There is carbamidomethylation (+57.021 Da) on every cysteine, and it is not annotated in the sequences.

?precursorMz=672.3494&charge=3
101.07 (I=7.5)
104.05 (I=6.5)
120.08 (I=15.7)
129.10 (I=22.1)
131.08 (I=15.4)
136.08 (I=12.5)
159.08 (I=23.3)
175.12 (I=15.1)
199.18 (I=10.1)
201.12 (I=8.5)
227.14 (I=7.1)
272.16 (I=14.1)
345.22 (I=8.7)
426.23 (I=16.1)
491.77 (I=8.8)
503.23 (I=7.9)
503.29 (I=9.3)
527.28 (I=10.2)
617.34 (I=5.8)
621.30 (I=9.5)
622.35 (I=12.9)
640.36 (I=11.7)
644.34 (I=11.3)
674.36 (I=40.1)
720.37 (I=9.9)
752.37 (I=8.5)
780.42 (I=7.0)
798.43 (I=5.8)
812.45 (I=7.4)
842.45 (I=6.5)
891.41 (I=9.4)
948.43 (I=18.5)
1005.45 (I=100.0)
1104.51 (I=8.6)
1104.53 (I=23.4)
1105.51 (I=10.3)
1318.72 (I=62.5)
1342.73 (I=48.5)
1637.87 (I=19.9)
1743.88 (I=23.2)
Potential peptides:
1. SALPSLQTLVGGGCGNGTGLR 99%
PTMs: only the fixed ones
Molecular formula: C83H143N27O29S
Precursor mass error: -0.1 ppm
Share of listed intensity explained: 56%
Cleavages seen: 12 of 20
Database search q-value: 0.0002
Organism: Homo sapiens
Observed mass: 2014.026 Da
Order taken from the database: S1-A2, P4-T8, G13-C14, G17-T18, G19-L20
Peaks accounted for:
101.07 (I=7.5) immonium Q
104.05 (I=6.5) n/a
120.08 (I=15.7) n/a
129.10 (I=22.1) n/a
131.08 (I=15.4) a(2)+
136.08 (I=12.5) n/a
159.08 (I=23.3) b(2)+
175.12 (I=15.1) y(1)+
199.18 (I=10.1) n/a
201.12 (I=8.5) internal SL
227.14 (I=7.1) n/a
272.16 (I=14.1) b(3)+
345.22 (I=8.7) y(3)+
426.23 (I=16.1) internal PSLQ
491.77 (I=8.8) n/a
503.23 (I=7.9) y(11)++
503.29 (I=9.3) y(5)+
527.28 (I=10.2) internal PSLQT
617.34 (I=5.8) y(6)+
621.30 (I=9.5) n/a
622.35 (I=12.9) n/a
640.36 (I=11.7) internal PSLQTL
644.34 (I=11.3) n/a
674.36 (I=40.1) y(7)+
720.37 (I=9.9) n/a
752.37 (I=8.5) n/a
780.42 (I=7.0) b(8)-H2O+
798.43 (I=5.8) b(8)+
812.45 (I=7.4) n/a
842.45 (I=6.5) n/a
891.41 (I=9.4) y(9)+
948.43 (I=18.5) y(10)+
1005.45 (I=100.0) y(11)+
1104.51 (I=8.6) n/a
1104.53 (I=23.4) y(12)+
1105.51 (I=10.3) n/a
1318.72 (I=62.5) n/a
1342.73 (I=48.5) n/a
1637.87 (I=19.9) n/a
1743.88 (I=23.2) y(18)+

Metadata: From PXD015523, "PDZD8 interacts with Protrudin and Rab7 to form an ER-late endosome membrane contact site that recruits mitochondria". The sample was obtained from Homo sapiens. Digestion protease: trypsin. MS used: Q Exactive Plus. Where isotope peaks gave a fragment's charge, it was converted to its singly charged m/z.